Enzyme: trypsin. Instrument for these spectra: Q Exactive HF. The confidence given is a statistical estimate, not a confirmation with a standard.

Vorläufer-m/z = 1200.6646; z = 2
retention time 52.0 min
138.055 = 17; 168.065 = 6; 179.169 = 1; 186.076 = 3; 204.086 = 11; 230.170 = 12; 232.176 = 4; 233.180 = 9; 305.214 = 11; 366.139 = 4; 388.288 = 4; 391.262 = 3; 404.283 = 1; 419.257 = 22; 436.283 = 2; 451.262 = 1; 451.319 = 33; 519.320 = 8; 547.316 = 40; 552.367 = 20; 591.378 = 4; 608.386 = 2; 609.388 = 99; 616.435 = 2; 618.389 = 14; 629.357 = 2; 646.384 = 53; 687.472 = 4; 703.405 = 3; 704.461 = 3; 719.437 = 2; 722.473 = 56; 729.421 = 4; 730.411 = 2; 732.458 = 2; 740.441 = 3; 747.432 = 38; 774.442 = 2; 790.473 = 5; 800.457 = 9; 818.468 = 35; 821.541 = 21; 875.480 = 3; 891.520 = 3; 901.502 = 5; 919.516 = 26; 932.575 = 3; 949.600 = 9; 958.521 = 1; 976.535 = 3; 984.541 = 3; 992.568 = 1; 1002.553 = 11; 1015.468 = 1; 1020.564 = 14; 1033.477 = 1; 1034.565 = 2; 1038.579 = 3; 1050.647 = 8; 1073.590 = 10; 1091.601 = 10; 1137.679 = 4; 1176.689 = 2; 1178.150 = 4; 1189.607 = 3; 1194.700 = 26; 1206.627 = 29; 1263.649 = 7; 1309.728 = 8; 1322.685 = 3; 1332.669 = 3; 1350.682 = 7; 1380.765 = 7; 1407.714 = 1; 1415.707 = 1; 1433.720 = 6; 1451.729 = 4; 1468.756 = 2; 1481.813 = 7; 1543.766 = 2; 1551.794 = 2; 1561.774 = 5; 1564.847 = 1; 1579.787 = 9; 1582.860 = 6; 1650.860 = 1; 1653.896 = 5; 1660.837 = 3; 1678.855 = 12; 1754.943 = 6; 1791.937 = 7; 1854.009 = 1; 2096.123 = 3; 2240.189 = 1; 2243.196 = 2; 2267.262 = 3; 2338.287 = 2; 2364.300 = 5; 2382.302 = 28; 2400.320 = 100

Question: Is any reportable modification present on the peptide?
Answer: Yes, a TMTpro tag on the N-terminus and a TMTpro tag on K18.

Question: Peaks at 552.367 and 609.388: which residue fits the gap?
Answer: The spacing comes out at 57.021. That corresponds to glycine (G), residue mass 57.021.

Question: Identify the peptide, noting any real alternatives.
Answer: (+304.21)-NQVTATTADGSTQVIGTK(+304.21) [confident, 99%]

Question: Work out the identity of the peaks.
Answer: 305.214 is cleaved tag, 391.262 is a1, 419.257 is b1, 451.319 is y1, 519.320 is a2, 547.316 is b2, 552.367 is y2, 591.378 is y3-H2O, 609.388 is y3, 618.389 is a3, 629.357 is b3-NH3, 646.384 is b3, 704.461 is y4-H2O, 719.437 is a4, 722.473 is y4, 729.421 is b4-H2O, 730.411 is b4-NH3, 747.432 is b4, 790.473 is a5, 800.457 is b5-H2O, 818.468 is b5, 821.541 is y5, 891.520 is a6, 901.502 is b6-H2O, 919.516 is b6, 932.575 is y6-NH3, 949.600 is y6, 992.568 is a7, 1002.553 is b7-H2O, 1020.564 is b7, 1050.647 is y7, 1073.590 is b8-H2O, 1091.601 is b8, 1137.679 is y8, 1176.689 is y9-H2O, 1189.607 is b9-NH3, 1194.700 is y9, 1206.627 is b9, 1263.649 is b10, 1309.728 is y10, 1322.685 is a11, 1332.669 is b11-H2O, 1350.682 is b11, 1380.765 is y11, 1433.720 is b12-H2O, 1451.729 is b12, 1481.813 is y12, 1551.794 is a13, 1561.774 is b13-H2O, 1564.847 is y13-H2O, 1579.787 is b13, 1582.860 is y13, 1650.860 is a14, 1653.896 is y14, 1660.837 is b14-H2O, 1678.855 is b14, 1754.943 is y15, 1791.937 is b15, 1854.009 is y16, 2400.320 is precursor

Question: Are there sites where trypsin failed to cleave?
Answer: It has none.

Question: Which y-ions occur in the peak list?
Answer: y1, y2, y3, y4, y5, y6, y7, y8, y9, y10, y11, y12, y13, y14, y15 and y16.

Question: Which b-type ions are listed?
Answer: b1, b2, b3, b4, b5, b6, b7, b8, b9, b10, b11, b12, b13, b14 and b15.